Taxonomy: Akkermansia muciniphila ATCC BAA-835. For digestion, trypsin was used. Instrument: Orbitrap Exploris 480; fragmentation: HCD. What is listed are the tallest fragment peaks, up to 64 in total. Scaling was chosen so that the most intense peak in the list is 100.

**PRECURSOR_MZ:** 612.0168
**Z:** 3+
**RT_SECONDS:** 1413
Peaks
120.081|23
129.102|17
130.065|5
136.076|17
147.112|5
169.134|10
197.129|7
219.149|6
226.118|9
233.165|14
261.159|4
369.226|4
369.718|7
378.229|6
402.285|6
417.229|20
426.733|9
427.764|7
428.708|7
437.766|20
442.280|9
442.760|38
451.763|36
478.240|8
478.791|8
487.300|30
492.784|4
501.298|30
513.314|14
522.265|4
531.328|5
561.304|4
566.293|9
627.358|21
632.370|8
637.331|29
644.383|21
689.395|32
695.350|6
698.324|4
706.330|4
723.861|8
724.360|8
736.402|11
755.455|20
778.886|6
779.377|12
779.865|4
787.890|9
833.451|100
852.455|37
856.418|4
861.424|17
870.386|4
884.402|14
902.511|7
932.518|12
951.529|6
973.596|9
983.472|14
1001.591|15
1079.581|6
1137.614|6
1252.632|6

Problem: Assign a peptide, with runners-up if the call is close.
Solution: RATIANKFVPVAGGSAFK
Est. probability: 99%

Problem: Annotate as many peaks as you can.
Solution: 120.081 immonium F | 129.102 y1-H2O | 147.112 y1 | 169.134 internal-VP-CO | 197.129 internal-VP | 369.226 b7-H2O(2+) | 369.718 b7-NH3(2+) | 378.229 b7(2+) | 417.229 y9(2+) | 442.280 b4 | 442.760 b8-H2O(2+) | 451.763 b8(2+) | 492.784 b9-NH3(2+) | 501.298 b9(2+) | 513.314 b5 | 566.293 y6 | 627.358 b6 | 637.331 y7 | 736.402 y8 | 755.455 b7 | 833.451 y9 | 902.511 b8 | 932.518 y10 | 973.596 a9 | 1001.591 b9 | 1079.581 y11
Another precursor seems to contribute: IFQGHDWVYGTEVRK/3 at m/z 612.31, with 261.159 b2 | 402.285 y3 | 531.328 y4 | 632.370 y5 | 689.395 y6 | 698.324 b6 | 852.455 y7 | 884.402 b7 | 951.529 y8 | 983.472 b8 | 1252.632 y10